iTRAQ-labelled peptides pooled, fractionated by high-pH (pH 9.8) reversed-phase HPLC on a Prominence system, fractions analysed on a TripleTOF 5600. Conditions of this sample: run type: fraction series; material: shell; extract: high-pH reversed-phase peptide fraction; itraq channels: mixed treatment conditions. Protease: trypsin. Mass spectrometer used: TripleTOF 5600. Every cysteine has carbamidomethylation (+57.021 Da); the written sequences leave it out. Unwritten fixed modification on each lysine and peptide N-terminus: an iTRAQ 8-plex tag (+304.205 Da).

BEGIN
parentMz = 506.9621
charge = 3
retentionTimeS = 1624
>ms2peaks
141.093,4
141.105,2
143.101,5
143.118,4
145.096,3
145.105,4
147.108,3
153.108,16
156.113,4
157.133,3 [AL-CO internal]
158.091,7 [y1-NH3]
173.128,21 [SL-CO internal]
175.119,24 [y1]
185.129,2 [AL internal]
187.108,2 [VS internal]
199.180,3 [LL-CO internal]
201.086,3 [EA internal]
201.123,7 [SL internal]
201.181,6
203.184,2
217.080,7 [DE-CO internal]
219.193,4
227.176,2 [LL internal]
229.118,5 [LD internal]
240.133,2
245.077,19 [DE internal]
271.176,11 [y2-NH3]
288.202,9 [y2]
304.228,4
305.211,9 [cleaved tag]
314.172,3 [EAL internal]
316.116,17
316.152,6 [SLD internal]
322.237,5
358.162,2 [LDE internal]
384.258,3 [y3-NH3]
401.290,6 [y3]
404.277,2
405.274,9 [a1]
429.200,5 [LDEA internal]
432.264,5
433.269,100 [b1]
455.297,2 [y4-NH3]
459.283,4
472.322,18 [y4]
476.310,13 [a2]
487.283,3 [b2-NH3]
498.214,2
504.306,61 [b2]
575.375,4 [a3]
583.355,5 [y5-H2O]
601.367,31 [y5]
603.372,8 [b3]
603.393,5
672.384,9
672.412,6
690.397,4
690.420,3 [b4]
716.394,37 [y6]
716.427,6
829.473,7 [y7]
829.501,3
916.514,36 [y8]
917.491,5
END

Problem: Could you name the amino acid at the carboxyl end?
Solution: The residue is arginine (R).

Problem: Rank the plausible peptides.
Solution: QAVSLDEALLR, firm

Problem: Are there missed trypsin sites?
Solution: None.

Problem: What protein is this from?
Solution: Uncharacterized protein (Ahy_A04g017068, A0A445D9V5), residues 245 to 255.